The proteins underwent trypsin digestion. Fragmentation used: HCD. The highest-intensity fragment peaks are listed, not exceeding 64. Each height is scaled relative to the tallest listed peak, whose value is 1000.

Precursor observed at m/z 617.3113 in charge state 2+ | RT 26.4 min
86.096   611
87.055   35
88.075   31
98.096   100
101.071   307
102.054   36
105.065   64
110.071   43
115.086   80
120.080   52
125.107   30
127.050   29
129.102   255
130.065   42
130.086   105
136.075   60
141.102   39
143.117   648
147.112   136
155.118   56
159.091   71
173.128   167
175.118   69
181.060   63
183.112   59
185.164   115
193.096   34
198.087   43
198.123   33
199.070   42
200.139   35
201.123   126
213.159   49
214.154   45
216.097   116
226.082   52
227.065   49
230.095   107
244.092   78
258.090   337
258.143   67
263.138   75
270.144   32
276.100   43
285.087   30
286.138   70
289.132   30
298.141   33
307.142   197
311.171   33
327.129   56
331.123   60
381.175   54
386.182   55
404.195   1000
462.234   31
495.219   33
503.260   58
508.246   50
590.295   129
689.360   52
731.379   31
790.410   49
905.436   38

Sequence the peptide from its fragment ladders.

The precursor m/z of 617.3113 at charge 2+ translates to a neutral mass of 1232.608 Da.

The y ions, taken from the C-terminus, build up from water plus a proton (19.018):
y1 147.112: +128.094 = K
y2 307.142: +160.030 = C(+57.02)
y3 404.195: +97.053 = P
y4 503.260: +99.065 = V
y5 590.295: +87.035 = S
y6 689.360: +99.065 = V
y7 790.410: +101.050 = T
y8 905.436: +115.026 = D
MH+ - last y ion: 328.18 = a gap that this step does not resolve

Partial sequence: [328.18 Da]DTVSVPC(+57.02)K.

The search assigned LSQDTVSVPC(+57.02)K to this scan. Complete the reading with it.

328.18 Da is LSQ, whose residues add up to 328.175.
Whole peptide: calculated 1232.607 Da, measured 1232.608.

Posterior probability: 99%
Fragment matches: imm. L/I at 86.096, imm. Q at 101.071, y1-H2O at 129.102, y1-NH3 at 130.086, y1 at 147.112, a2 at 173.128, b2-H2O at 183.112, int SQ-H2O at 198.087, b2 at 201.123, int SQ at 216.097, int PC(+57.02)-CO at 230.095, int QD at 244.092, int PC(+57.02) at 258.090, y2-H2O at 289.132, y2 at 307.142, b3-H2O at 311.171, int SQD at 331.123, y3-H2O at 386.182, y3 at 404.195, y4 at 503.260, y9-H2O²⁺ at 508.246, y5 at 590.295, y6 at 689.360, y7 at 790.410, y8 at 905.436